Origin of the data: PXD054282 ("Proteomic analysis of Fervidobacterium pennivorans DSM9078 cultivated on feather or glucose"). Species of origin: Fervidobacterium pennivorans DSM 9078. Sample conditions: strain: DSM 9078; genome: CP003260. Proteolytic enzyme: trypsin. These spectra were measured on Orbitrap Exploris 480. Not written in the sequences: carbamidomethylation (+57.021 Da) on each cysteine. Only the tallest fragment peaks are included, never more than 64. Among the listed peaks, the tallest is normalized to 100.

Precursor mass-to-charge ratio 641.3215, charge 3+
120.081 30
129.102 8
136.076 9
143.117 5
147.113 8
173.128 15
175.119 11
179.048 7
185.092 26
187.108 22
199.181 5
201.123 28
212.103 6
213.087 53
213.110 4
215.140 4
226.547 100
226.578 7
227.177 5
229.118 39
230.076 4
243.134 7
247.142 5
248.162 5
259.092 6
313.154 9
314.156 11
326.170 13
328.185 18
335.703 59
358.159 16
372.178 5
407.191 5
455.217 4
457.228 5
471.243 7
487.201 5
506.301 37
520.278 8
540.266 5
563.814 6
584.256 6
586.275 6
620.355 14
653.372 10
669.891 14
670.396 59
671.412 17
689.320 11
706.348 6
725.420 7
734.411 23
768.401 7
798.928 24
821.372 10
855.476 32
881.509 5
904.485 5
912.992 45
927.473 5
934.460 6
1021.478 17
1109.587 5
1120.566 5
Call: MSILEDIVSLDDALMEK, 90%
Mods: none
Chemical formula: C82H140N18O30S2
Share of listed intensity explained: 10%
Backbone bonds with an ion: 9 of 16
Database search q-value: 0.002
Source protein: Elongation factor G (Ferpe_0029, H9U9J8)
Position in protein: 198-214
Measured neutral mass: 1920.943 Da
Residues the ladder does not order: M1-D6, D12-A13, M15-E16
Ions assigned: 129.102 (y1-H2O), 147.113 (y1), 314.156 (b3-H2O), 407.191 (y3), 520.278 (y4), 689.320 (b6), 706.348 (y6), 821.372 (y7), 934.460 (y8), 1021.478 (y9), 1120.566 (y10)